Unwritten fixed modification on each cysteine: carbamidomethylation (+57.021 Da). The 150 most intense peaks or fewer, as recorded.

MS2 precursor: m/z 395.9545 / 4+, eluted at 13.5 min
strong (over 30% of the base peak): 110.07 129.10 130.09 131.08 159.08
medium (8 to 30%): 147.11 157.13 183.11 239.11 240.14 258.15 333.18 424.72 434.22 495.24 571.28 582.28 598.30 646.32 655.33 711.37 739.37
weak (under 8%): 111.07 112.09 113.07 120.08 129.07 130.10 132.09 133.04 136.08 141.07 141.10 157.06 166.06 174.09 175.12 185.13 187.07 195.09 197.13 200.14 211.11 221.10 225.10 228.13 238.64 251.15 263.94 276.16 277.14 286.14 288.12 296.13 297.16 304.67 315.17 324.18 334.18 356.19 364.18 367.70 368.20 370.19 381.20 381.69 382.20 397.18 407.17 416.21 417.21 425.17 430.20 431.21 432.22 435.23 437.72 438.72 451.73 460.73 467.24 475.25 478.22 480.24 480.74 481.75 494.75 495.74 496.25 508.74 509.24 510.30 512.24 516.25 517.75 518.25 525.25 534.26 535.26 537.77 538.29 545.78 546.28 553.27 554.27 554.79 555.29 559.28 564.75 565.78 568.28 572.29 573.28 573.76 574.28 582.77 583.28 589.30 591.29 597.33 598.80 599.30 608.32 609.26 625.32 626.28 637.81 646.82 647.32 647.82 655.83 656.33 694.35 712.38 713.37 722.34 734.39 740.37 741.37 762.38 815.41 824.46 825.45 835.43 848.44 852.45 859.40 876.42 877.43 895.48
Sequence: SALNSHRMIHTGEK
Reliability: high, 99%
Also possible: -
Molecular formula: C65H109N23O21S
Calculated mass: 1579.7889 Da
Share of listed intensity explained: 57%
Cleavages seen: 9 of 13
Fragment annotation: imm. H at 110.07, imm. H iso1 at 111.07, imm. R-NH3 at 112.09, y1-H2O at 129.10, y1-NH3 at 130.09, y1-H2O iso1 at 130.10, a2 at 131.08, a2 iso1 at 132.09, b2-H2O at 141.07, y1 at 147.11, int AL-CO at 157.13, b2 at 159.08, int AL at 185.13, int GE at 187.07, int LN-CO at 200.14, int HT-H2O at 221.10, int SH at 225.10, int LN at 228.13, int HT at 239.11, int IH at 251.15, y2-H2O at 258.15, y2 at 276.16, y5-H2O^2+ at 277.14, y5^2+ at 286.14, int TGE at 288.12, int HTG at 296.13, y3-H2O at 315.17, y3 at 333.18, y3 iso1 at 334.18, int SHR at 381.20, y4-H2O at 416.21, y4-H2O iso1 at 417.21, y4 at 434.22, y4 iso1 at 435.23, int NSHR at 495.24, int NSHR iso1 at 496.25, int SHRM at 512.24, y9-H2O^2+ at 545.78, y9-NH3^2+ at 546.28, y5-H2O at 553.27, y5-H2O iso1 at 554.27, y9^2+ at 554.79, y9^2+ iso1 at 555.29, b10-NH3^2+ at 565.78, y5 at 571.28, y5 iso1 at 572.29, y10-H2O^2+ at 589.30, y11-H2O^2+ at 646.32, y11^2+ at 655.33, y11^2+ iso1 at 655.83, y11^2+ iso2 at 656.33, y7 at 815.41

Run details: Conditions of this sample: run type: standard. Dissociation method: HCD. Material: synthetic peptides.